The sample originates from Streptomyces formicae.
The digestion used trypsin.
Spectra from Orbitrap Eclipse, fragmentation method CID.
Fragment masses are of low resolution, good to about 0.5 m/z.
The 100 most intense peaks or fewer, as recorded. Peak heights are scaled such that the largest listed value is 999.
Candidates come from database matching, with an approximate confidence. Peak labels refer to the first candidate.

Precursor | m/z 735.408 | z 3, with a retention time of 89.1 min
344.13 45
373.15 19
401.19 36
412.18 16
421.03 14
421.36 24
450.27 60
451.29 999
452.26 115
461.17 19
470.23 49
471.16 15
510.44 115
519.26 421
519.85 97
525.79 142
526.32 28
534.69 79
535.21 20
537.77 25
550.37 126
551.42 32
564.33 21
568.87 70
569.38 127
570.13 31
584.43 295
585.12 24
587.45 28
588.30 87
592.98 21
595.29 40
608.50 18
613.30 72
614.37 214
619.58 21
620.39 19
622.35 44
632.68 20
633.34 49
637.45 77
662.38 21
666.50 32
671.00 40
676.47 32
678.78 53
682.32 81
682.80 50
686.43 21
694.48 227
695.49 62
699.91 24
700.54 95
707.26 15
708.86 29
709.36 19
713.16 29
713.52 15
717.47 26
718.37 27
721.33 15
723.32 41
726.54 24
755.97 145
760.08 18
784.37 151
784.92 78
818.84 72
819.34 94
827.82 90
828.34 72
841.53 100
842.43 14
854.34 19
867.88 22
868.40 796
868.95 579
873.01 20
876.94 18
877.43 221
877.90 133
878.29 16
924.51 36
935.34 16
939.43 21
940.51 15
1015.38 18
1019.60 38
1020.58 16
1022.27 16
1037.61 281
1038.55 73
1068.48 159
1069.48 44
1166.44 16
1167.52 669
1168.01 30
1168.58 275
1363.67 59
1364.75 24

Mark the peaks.
mz,ion
451.29,y1 +K[TMTpro]
550.37,y2 +V
637.45,y3 +S
694.48,y4 +G
841.53,y5 +F
1037.61,y7 +PV
568.87,y8++ +V
666.50,b3 +[TMTpro]-VDF
939.43,b6 +DGT
1068.48,b7 +E
1167.52,b8 +V
584.43,b8++
1363.67,b10 +PV
682.32,b10++
755.97,b11++ +F
784.37,b12++ +G
827.82,b13++ +S
877.43,b14++ +V
676.47,y4-H2O
1019.60,y7-H2O
510.44,y7-H2O++
525.79,b7-H2O++
868.40,b14-H2O++
519.26,b2 or y7++
819.34,b13-H2O++ or b13-NH3++
452.26,y1 13C
551.42,y2 13C
695.49,y4 13C
842.43,y5 13C
1020.58,y7-H2O 13C
1038.55,y7 13C
1069.48,b7 13C
1364.75,b10 13C

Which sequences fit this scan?
[TMTpro]-VDFDGTEVPVFGSVK[TMTpro] - 0.99

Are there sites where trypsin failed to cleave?
Zero.

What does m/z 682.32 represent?
m/z 682.32: b10++, the first 10 residues (VDFDGTEVPV), charge 2+.

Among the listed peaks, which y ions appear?
y1, y2, y3, y4, y5, y7 and y8.